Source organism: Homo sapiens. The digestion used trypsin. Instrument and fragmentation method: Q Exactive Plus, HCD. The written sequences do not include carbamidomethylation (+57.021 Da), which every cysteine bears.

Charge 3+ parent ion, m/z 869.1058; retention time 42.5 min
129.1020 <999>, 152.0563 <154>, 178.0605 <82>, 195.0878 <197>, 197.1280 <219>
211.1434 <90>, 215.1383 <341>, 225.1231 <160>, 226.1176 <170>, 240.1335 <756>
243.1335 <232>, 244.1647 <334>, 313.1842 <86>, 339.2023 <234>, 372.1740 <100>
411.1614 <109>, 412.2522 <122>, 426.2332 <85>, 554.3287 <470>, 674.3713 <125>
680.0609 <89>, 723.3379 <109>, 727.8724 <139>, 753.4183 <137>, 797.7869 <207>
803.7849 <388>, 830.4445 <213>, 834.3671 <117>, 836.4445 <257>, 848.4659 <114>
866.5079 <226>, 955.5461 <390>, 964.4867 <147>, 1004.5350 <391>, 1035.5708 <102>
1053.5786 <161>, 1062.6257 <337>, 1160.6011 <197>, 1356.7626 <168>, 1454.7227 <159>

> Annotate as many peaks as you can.
244.16	y2
411.16	y3
723.34	y7
964.49	y9
1160.60	y11
243.13	b2
372.17	b3
1053.58	b9
129.10	y1-H2O
313.18	y3-H3PO4
412.25	y4-H3PO4
554.33	y6-H3PO4
753.42	y8-H3PO4
834.37	y8-NH3
866.51	y9-H3PO4
1062.63	y11-H3PO4
1454.72	y14-H3PO4
727.87	y14-H3PO4 2+
1004.54	y19-H3PO4 2+
225.12	b2-H2O
1035.57	b9-H2O
674.37	b12-H3PO4 2+
215.14	a2
836.44	parent-H3PO4 3+
197.13	int(PV)
211.14	int(PI)
226.12	int(PQ)
339.20	int(PIQ)
426.23	int(PIQS)

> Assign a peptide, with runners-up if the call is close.
  ELEKPIQSKPQS[Phospho]PVIQAAAVS[Phospho]PK (very high, 99%)

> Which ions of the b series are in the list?
b2, b3 and b9.

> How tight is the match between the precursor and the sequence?
Theory gives m/z 869.1061; the error is then -0.4 ppm.

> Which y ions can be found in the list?
y2, y3, y7, y9 and y11.